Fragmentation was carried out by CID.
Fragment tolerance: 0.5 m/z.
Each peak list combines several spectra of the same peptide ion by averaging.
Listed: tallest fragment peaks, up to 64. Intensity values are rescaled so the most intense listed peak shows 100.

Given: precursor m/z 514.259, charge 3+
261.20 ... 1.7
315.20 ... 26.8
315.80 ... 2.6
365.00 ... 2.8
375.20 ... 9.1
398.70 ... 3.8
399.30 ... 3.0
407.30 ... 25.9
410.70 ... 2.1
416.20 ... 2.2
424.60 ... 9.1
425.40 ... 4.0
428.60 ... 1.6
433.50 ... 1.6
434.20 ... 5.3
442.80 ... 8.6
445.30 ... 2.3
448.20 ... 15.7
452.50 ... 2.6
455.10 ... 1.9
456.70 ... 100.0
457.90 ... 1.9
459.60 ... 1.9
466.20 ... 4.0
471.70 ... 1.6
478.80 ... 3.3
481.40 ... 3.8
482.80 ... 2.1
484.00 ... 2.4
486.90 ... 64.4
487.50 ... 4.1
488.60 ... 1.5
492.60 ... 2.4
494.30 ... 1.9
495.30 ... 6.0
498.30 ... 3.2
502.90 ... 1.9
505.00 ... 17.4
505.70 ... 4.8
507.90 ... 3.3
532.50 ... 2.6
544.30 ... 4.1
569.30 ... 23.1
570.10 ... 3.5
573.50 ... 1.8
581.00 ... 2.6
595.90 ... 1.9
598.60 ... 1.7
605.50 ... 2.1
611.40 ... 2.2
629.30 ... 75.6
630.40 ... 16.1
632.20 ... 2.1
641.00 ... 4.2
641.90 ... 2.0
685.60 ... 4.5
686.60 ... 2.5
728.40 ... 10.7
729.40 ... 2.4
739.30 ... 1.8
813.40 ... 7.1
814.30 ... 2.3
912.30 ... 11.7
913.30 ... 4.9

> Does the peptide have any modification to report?
Yes, modified as follows: oxidation on M4 and oxidation on M7.

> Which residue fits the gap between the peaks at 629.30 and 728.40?
The step is 99.10; valine (V) has residue mass 99.07 and matches it.

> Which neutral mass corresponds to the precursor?
1539.755 Da, the result of (m/z minus 1.00728) times 3.

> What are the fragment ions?
y7++ or y4-NH3 at 315.20, b7++ at 407.30, y5 at 445.30, b8-NH3++ or b8-H2O++ at 448.20, b8++ at 456.70, y10++ at 486.90, b9++ at 505.00, b5 at 569.30, b11++ at 605.50, y7 at 629.30, y7 isotope at 630.40, b12++ at 641.00, y8 at 728.40, y8 isotope at 729.40, b7 at 813.40, b7 isotope at 814.30, b8 at 912.30, b8 isotope at 913.30

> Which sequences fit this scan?
GHLM[Oxidation]NPM[Oxidation]VPSLAGGK
Match confidence: confident

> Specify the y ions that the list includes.
y5, y7, y8 and y10.

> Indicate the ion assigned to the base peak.
The signal at m/z 456.70 corresponds to b8++, namely the first 8 residues (GHLMNPMV), charge 2+.

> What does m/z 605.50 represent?
Identity of m/z 605.50: b11++ - the first 11 residues (GHLMNPMVPSL), charge 2+.